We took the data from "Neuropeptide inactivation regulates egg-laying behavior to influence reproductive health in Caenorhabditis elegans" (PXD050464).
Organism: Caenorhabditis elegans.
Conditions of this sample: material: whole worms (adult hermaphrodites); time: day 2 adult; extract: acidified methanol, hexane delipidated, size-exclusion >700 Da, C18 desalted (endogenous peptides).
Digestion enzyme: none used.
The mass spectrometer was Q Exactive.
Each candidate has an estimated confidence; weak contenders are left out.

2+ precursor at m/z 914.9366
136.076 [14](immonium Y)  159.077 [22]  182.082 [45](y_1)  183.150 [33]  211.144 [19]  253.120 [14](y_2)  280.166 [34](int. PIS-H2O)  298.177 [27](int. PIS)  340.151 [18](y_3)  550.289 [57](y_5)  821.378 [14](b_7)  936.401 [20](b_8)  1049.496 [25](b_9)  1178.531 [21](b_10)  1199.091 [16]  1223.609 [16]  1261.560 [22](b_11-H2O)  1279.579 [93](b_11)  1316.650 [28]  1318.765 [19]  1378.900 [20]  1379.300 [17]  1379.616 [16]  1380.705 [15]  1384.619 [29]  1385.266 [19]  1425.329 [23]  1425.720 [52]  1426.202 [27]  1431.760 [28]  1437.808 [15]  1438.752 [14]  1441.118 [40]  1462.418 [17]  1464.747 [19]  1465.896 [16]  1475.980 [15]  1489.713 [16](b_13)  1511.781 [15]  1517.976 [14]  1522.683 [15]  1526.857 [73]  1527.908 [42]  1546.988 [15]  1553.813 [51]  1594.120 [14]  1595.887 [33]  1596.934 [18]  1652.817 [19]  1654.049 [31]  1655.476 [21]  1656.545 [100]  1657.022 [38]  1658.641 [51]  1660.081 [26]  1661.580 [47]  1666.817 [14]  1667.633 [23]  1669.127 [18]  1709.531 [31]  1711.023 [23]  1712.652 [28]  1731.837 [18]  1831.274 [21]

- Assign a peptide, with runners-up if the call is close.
  DKQQSAYDLETPISAY
How sure: 99%
Also possible: n/a

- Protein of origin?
  Neuropeptide-Like Protein (nlp-43, Q8MNU5), residues 25 to 40.

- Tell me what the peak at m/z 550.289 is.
  Peak at m/z 550.289, assigned y_5: the last 5 residues (PISAY), charge 1+.

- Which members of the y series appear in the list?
  y1, y2, y3 and y5.